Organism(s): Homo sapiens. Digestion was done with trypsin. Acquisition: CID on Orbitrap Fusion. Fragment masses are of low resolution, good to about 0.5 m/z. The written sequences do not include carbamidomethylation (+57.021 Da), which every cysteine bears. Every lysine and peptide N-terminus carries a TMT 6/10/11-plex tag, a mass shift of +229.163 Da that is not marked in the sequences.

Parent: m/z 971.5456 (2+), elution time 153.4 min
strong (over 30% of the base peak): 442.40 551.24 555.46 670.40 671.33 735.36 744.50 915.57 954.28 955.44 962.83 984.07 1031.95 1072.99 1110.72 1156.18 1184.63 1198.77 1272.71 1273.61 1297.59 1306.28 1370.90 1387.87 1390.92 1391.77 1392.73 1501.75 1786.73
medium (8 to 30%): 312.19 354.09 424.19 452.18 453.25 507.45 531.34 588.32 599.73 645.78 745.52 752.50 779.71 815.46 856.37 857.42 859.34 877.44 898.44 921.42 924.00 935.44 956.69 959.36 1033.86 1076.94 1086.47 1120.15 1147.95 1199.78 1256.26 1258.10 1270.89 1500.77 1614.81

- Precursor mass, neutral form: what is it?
  1941.077 Da, i.e. (m/z − 1.00728) × 2.

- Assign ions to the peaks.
    424.19 b2-H2O
  442.40 b2
  555.46 b3
  670.40 b4
  671.33 b4 isotope
  744.50 y6
  745.52 y6 isotope
  856.37 b5
  859.34 y7
  962.83 precursor-H2O++
  1086.47 y9
  1198.77 b8
  1199.78 b8 isotope
  1272.71 y10
  1273.61 y10 isotope
  1297.59 b9
  1387.87 y11
  1500.77 y12

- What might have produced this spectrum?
    VLLDWINDVLVEER, probability 0.99

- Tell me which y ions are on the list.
  y6, y7, y9, y10, y11 and y12.